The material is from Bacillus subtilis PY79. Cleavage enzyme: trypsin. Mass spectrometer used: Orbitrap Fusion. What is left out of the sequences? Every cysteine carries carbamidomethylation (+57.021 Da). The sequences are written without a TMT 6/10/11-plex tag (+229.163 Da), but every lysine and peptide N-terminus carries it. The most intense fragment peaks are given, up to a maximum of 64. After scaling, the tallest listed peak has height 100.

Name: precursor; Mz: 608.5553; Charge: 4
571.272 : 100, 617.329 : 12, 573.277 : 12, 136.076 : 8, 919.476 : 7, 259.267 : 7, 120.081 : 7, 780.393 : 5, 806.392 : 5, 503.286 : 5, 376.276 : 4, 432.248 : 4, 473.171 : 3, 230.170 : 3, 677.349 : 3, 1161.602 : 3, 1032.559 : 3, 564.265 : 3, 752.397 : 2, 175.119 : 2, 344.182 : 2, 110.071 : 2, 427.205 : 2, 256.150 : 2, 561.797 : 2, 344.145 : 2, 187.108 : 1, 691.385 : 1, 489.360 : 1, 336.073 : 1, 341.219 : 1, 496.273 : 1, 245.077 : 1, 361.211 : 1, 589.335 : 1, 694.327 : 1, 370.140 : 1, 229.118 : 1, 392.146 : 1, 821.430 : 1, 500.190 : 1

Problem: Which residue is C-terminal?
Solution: Arginine (R).

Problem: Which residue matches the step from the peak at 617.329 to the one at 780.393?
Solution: With a residue mass of 163.063, tyrosine (Y) matches the gap of 163.064.

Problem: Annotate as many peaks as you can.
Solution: y1 +R = 175.119 | y3 +HD = 427.205 | y4 +H = 564.265 | y5 +L = 677.349 | y6 +E = 806.392 | y7 +I = 919.476 | y8 +I = 1032.559 | y9 +E = 1161.602 | b1 +M = 361.211 | b2 +A = 432.248 | b3 +A = 503.286 | b4 +N = 617.329 | b5 +Y = 780.393 | a4 = 589.335 | a5 = 752.397 | internal EDV = 344.145 | internal FED = 392.146 | immonium H = 110.071 | immonium F = 120.081 | immonium Y = 136.076 | intact tag = 230.170

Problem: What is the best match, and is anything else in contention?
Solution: {"MAANYFEDVEIIELHHDR": "confident, 99%"}